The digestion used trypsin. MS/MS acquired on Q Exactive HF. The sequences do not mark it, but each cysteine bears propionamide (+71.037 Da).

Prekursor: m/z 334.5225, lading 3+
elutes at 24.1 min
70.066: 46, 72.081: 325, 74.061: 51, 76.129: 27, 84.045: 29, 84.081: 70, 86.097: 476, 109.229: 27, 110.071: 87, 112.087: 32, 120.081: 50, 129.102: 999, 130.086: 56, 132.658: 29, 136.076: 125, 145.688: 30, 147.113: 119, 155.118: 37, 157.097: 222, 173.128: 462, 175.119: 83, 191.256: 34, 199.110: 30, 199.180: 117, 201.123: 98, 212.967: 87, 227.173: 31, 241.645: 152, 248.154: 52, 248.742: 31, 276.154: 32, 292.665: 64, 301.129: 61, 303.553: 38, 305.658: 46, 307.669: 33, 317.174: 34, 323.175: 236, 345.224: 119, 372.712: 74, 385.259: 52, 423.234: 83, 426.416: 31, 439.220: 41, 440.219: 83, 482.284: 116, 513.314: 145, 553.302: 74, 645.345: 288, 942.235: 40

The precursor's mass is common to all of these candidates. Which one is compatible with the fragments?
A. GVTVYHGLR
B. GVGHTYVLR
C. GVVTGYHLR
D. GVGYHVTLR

A; GVTVYHGLR.

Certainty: almost certain, 99%
Fragment matches: 175.119 y(1); 345.224 y(3); 482.284 y(4); 241.645 y(4)(2+); 645.345 y(5); 323.175 y(5)(2+); 372.712 y(6)(2+); 423.234 y(7)(2+); 157.097 b(2); 129.102 a(2); 173.128 internal VT-CO; 201.123 internal VT; 301.129 internal YH; 72.081 Imm-V; 74.061 Imm-T; 86.097 Imm-L/I; 110.071 Imm-H; 112.087 Imm-R-NH3; 136.076 Imm-Y